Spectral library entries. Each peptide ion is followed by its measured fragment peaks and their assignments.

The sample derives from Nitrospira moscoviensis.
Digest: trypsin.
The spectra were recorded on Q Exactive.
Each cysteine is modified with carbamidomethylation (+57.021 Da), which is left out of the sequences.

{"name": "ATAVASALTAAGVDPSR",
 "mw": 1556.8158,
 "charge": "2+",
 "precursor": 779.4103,
 "mz": [127.594, 129.101, 136.075, 153.582, 153.928, 155.080, 175.118, 185.092, 185.164, 226.117, 244.128, 285.052, 299.169, 301.029, 323.205, 351.128, 359.202, 420.116, 483.249, 541.331, 772.391, 844.023, 873.445, 986.521, 1144.585, 1215.637, 1586.569],
 "rel": [11, 16, 19, 14, 11, 23, 34, 13, 22, 50, 19, 11, 15, 17, 21, 14, 100, 12, 23, 24, 25, 14, 20, 24, 25, 28, 14],
 "label": ["", "", "", "", "", "b2-H2O", "y1", "internal PS", "", "b3-H2O", "b3", "", "internal AAGV", "", "", "", "y3", "", "b6-H2O", "", "y8", "", "y9", "y10", "y12", "", ""]}
Confidence: 99%

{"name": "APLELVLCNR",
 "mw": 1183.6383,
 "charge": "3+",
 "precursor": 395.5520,
 "mz": [84.081, 86.097, 91.054, 104.053, 107.049, 110.071, 112.087, 117.591, 119.049, 120.080, 124.112, 129.102, 130.065, 136.075, 139.075, 143.093, 147.044, 156.101, 169.096, 175.118, 183.149, 185.123, 211.144, 216.121, 221.960, 272.134, 278.021, 289.162, 312.874, 314.854, 322.176, 327.201, 340.186, 360.196, 411.221, 449.189, 524.307, 562.275, 896.241, 998.334],
 "rel": [14, 100, 11, 12, 19, 10, 10, 7, 8, 32, 12, 11, 23, 31, 27, 35, 15, 7, 11, 26, 15, 13, 19, 15, 7, 7, 8, 16, 9, 14, 10, 16, 17, 15, 15, 47, 11, 28, 7, 7],
 "label": ["", "immonium L/I", "", "", "", "", "immonium R-NH3", "", "", "", "", "", "", "", "", "", "", "", "b2", "y1", "", "", "", "", "", "y2-NH3", "", "y2", "", "", "internal PLE-H2O", "", "internal PLE", "", "b4", "y3", "b5", "y4", "", ""]}
Confidence: 99%

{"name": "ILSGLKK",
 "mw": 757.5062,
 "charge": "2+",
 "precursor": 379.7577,
 "mz": [57.070, 69.070, 70.065, 71.086, 72.081, 72.460, 72.466, 72.470, 74.060, 75.254, 80.026, 81.070, 84.081, 85.101, 86.097, 92.906, 110.071, 120.057, 123.116, 129.102, 130.086, 146.072, 147.112, 176.873, 199.179, 202.135, 227.174, 236.878, 242.185, 251.045, 257.196, 275.207, 301.022, 308.806, 343.232, 404.249, 445.311, 532.343, 645.433, 646.425],
 "rel": [1, 4, 2, 2, 2, 1, 3, 1, 2, 1, 3, 1, 5, 1, 71, 1, 2, 100, 17, 30, 1, 3, 3, 1, 18, 2, 4, 1, 2, 16, 2, 5, 1, 2, 2, 1, 2, 11, 5, 1],
 "label": ["", "", "", "", "", "", "", "", "", "", "", "", "immonium K-NH3", "", "immonium L/I", "", "", "", "", "y1-H2O", "y1-NH3", "", "y1", "", "a2", "", "b2", "", "", "", "y2-H2O", "y2", "", "", "", "", "y4", "y5", "y6", ""]}
Confidence: 98%

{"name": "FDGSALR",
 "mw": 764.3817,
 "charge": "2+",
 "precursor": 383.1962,
 "mz": [56.050, 57.070, 59.050, 70.066, 72.081, 72.251, 72.255, 74.060, 84.081, 86.097, 91.055, 92.912, 110.071, 112.087, 120.080, 129.102, 147.113, 157.133, 158.092, 175.118, 177.102, 185.127, 191.117, 198.086, 217.096, 235.107, 239.970, 254.889, 263.102, 271.176, 280.903, 308.810, 341.190, 354.835, 359.238, 470.385, 496.389, 503.290, 600.301, 618.315],
 "rel": [2, 2, 3, 11, 8, 8, 3, 2, 8, 28, 3, 2, 6, 3, 100, 11, 2, 2, 4, 12, 3, 3, 3, 2, 14, 8, 2, 2, 3, 3, 3, 2, 2, 3, 2, 2, 2, 23, 2, 9],
 "label": ["", "", "", "", "", "", "", "", "", "immonium L/I", "", "", "", "immonium R-NH3", "immonium F", "", "", "internal AL-CO", "y1-NH3", "y1", "", "internal AL", "", "", "", "a2", "", "", "b2", "y2-NH3", "", "", "", "", "y3", "", "", "y5", "y6-H2O", "y6"]}
Confidence: 98%